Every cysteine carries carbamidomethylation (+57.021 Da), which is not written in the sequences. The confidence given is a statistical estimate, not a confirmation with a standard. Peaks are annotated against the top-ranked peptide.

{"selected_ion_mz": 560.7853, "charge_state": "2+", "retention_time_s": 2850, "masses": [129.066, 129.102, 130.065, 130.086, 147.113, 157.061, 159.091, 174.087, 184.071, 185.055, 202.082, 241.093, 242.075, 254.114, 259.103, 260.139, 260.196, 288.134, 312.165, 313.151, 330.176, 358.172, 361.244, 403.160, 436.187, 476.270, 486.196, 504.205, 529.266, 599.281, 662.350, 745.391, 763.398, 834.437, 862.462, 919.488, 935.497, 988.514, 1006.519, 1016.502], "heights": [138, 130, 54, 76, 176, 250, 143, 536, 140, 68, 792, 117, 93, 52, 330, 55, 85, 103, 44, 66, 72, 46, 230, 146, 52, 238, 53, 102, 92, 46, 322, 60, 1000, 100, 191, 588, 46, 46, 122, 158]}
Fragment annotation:
129.102 y1-H2O
130.086 y1-NH3
147.113 y1
159.091 imm W
174.087 a2
184.071 b2-H2O
185.055 b2-NH3
202.082 b2
241.093 b3-H2O
242.075 b3-NH3
259.103 b3
260.139 internal TW-CO
260.196 y2
288.134 internal TW
330.176 a4
358.172 b4
361.244 y3
403.160 internal TWD
476.270 y4
504.205 internal TWDT
662.350 y5
745.391 y6-H2O
763.398 y6
862.462 y7
919.488 y8
988.514 y9-H2O
1006.519 y9
ID: NSGVTWDTLK [0.99]
Modified residues: none
Molecular formula: C49H77N13O17
Calculated monoisotopic mass: 1119.5560 Da
Share of listed intensity explained: 84%
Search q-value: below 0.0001
Neutral mass: 1119.556 Da
Order not fixed by the main ion series: none

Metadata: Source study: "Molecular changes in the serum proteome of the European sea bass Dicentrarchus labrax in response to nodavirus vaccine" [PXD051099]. Material from Dicentrarchus labrax was analysed. Experimental condition: material: blood serum. Digestion: trypsin. Analysis was carried out on Orbitrap Exploris 480.